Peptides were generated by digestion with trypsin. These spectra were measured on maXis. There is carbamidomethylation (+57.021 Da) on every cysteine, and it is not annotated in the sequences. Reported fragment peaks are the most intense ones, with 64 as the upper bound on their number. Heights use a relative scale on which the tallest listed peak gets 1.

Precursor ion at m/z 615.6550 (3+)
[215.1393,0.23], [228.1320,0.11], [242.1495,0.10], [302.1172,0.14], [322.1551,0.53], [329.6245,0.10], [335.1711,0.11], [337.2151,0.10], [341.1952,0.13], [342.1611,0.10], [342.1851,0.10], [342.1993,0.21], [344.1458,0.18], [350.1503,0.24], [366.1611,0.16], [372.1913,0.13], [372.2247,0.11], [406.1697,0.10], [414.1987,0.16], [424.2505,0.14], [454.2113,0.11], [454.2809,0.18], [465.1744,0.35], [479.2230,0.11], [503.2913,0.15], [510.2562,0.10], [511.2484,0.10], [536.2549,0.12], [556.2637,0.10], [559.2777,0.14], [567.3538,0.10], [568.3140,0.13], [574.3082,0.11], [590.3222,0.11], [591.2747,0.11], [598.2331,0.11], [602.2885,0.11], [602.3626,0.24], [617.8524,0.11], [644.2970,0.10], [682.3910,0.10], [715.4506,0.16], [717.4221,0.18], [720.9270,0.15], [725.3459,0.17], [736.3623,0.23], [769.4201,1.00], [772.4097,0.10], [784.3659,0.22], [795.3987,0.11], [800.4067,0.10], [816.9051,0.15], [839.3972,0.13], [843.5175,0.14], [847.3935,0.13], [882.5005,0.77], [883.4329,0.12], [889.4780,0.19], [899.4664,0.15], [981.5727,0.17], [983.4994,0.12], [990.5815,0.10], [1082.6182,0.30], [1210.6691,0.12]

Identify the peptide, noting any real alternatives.
YWDVAGATVISDLLGHK (near certain)

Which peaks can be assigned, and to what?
{"y7": 769.4201, "y8": 882.5005, "a2": 322.1551, "b3": 465.1744, "y10": 1082.6182, "b2": 350.1503, "internal DLL": 342.1993, "y4": 454.2809, "y9": 981.5727, "y3": 341.1952, "y12": 1210.6691, "internal VAG": 228.1320, "y6": 682.3910, "y5": 567.3538}

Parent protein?
Protein SLOW WALKER 1 (SWA1, O82266), residues 162 to 178; it is shared, with other genes numbering 2.

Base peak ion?
The peak at m/z 769.4201 belongs to y7, i.e. the last 7 residues (SDLLGHK), charge 1+.

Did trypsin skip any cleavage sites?
None were missed.

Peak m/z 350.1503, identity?
The ion at m/z 350.1503 is b2, corresponding to the first 2 residues (YW), charge 1+.